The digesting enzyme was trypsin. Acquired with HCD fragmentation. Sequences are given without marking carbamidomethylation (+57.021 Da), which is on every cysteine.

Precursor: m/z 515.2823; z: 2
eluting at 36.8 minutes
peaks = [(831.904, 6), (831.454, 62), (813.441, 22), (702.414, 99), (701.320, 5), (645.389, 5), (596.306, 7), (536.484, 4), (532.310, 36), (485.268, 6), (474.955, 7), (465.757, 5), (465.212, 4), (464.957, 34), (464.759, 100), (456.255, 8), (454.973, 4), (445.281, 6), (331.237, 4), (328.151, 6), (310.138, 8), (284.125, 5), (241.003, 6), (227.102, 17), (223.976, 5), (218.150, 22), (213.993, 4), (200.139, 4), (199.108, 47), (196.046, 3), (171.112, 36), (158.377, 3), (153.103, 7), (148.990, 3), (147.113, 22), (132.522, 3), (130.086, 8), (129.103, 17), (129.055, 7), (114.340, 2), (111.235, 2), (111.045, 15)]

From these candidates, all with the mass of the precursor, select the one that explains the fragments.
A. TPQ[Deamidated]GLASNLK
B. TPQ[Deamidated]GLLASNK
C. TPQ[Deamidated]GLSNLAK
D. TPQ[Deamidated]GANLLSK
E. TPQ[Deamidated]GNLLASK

Final answer: C, TPQ[Deamidated]GLSNLAK.

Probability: 0.99
Identified fragments: 464.759 = y9++; 702.414 = y7+; 831.454 = y8+; 199.108 = b2+; 171.112 = a2+; 532.310 = y5+; 218.150 = y2+; 813.441 = y8-H2O+; 147.113 = y1+; 227.102 = internal PQ[Deamidated]; 129.103 = y1-H2O+; 130.086 = y1-NH3+; 310.138 = b3-H2O+; 445.281 = y4+; 328.151 = b3+; 645.389 = y6+; 284.125 = internal PQ[Deamidated]G; 331.237 = y3+; 200.139 = y2-H2O+